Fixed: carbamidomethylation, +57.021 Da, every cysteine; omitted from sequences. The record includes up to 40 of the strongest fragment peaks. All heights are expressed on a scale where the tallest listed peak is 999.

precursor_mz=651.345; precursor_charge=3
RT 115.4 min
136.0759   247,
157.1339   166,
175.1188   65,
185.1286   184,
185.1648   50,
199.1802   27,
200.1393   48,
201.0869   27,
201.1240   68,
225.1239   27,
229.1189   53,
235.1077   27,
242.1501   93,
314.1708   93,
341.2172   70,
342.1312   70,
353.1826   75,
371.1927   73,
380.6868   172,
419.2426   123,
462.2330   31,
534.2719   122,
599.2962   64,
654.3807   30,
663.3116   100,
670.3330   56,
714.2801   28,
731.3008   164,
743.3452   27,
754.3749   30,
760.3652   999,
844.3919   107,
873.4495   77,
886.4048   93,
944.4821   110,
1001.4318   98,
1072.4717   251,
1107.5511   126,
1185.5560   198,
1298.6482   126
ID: LAELQVLLADTDAHWEK
Assignment confidence: 0.99
Mods: none
Formula: C88H138N22O28
Monoisotopic mass: 1951.0051 Da
Intensity explained: 36%
Bonds covered: 10 of 16
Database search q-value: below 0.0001
Protein's organism: Mus musculus
Residues whose order the peaks leave open: L1-A2, L4-V6, T11-D12, W15-K17
Labelled peaks: 157.1339 a2; 185.1286 b2; 314.1708 b3; 341.2172 LQV internal; 353.1826 ELQ-H2O internal; 371.1927 ELQ internal; 462.2330 y3; 599.2962 y4; 654.3807 b6; 670.3330 y5; 754.3749 y13-H2O++; 886.4048 y7; 1001.4318 y8; 1072.4717 y9; 1185.5560 y10; 1298.6482 y11
Probable co-eluting peptide: VEMENQIYAIPEDIMR [z=3] - 175.1188 y1; 229.1189 b2; 419.2426 y3; 534.2719 y4; 663.3116 y5; 731.3008 b6; 760.3652 y6; 844.3919 b7; 873.4495 y7; 944.4821 y8; 1107.5511 y9

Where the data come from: The biological source of the sample is Mus musculus. Sample conditions: strain: LLCsr; tumor type: lung cancer; extract: membrane-enriched fraction. Enzymatic digestion was performed using trypsin. MS instrument: Q Exactive | fragmentation: HCD.